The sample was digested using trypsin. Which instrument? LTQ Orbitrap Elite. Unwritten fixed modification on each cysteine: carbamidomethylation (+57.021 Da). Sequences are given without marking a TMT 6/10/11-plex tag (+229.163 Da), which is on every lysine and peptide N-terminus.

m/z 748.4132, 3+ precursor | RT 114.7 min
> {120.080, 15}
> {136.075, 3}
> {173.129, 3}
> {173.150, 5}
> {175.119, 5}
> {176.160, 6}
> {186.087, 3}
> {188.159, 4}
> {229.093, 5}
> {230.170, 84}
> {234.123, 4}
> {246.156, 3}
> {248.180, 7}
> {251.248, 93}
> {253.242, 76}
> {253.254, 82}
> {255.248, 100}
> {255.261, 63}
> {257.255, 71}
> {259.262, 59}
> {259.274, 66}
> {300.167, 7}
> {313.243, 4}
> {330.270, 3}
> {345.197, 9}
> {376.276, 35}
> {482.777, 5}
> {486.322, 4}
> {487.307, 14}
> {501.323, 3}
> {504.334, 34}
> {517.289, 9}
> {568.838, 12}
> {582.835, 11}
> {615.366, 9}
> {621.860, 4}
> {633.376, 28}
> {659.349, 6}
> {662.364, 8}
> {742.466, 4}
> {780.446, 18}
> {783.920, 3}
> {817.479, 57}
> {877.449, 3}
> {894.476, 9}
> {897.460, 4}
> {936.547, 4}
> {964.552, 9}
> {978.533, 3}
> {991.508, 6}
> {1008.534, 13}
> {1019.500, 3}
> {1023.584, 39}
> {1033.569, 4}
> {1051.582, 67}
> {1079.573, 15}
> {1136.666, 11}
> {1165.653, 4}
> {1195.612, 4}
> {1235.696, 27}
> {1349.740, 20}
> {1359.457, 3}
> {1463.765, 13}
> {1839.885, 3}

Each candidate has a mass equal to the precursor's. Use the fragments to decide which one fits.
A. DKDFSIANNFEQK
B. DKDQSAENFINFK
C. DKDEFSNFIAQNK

Option A: DKDFSIANNFEQK.

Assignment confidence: firm, 99%
What each peak is:
imm(F): 120.080
whole tag: 230.170
b1: 345.197
y1: 376.276
b4++: 482.777
y2-H2O: 486.322
y2-NH3: 487.307
y2: 504.334
b5-H2O++: 517.289
b6++: 582.835
y3-H2O: 615.366
y3: 633.376
y4: 780.446
b3: 817.479
y5-NH3: 877.449
y5: 894.476
b4: 964.552
y6-NH3: 991.508
y6: 1008.534
a5: 1023.584
b5-H2O: 1033.569
b5: 1051.582
y7: 1079.573
b7: 1235.696
b8: 1349.740